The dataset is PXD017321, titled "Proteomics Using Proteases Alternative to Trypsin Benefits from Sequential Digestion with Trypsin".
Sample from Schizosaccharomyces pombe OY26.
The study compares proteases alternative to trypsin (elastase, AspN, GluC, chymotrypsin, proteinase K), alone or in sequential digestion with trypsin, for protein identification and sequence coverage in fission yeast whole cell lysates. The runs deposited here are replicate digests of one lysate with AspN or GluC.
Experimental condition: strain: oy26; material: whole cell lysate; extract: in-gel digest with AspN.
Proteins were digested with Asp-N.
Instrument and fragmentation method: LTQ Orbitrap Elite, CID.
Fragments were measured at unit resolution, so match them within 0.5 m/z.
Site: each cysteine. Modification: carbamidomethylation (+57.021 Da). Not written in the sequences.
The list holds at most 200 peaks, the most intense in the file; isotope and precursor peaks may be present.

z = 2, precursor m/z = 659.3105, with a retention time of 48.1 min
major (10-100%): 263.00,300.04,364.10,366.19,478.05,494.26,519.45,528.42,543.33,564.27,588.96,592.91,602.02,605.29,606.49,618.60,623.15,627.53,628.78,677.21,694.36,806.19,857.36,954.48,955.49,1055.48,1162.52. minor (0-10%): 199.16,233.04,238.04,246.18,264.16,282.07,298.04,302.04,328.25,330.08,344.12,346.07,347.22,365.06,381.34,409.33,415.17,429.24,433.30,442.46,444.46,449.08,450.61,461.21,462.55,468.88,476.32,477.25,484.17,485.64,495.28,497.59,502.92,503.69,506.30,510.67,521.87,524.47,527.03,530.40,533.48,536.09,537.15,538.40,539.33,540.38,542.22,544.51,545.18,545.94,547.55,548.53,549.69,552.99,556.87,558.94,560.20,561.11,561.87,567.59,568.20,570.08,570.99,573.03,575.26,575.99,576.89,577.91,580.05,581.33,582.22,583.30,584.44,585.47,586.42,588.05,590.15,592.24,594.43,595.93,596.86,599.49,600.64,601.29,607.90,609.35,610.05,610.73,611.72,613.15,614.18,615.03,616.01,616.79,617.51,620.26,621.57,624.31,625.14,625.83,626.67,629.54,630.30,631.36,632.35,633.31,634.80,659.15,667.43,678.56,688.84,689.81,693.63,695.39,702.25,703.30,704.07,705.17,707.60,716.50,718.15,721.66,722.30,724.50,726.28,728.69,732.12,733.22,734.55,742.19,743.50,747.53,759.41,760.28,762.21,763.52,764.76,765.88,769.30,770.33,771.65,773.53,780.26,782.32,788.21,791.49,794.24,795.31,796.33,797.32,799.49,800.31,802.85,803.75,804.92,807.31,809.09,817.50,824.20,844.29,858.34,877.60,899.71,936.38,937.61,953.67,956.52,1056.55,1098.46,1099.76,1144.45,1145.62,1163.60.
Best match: DM[Oxidation]TPYAEKPIH
Confidence: high
Other possibilities: -
Mods: oxidation on M2 | Calculated monoisotopic mass: 1316.6071 Da | Mass error: -0.5 ppm | Share of listed intensity explained: 42% | Cleavages seen: 8 of 10 | Protein: Ornithine aminotransferase car2 (car2, Q9P7L5) | Organism: Schizosaccharomyces pombe
Fragment ions: y3 (366.19), y4 (494.26), y6 (694.36), y7 (857.36), y8 (954.48), y8^2 (478.05), y9 (1055.48), y9^2 (528.42), y10^2 (602.02), b2 (263.00), b3 (364.10), b4 (461.21), b10 (1162.52), y5-H2O (605.29), y9-H2O^2 (519.45), y10-H2O^2 (592.91), b3-H2O (346.07), b6-H2O (677.21), b7-H2O (806.19), b3 iso1 (365.06), y4 iso1 (495.28), y6 iso1 (695.39), b7-H2O iso1 (807.31), y7 iso1 (858.34), y8 iso1 (955.49), y9 iso1 (1056.55), b10 iso1 (1163.60)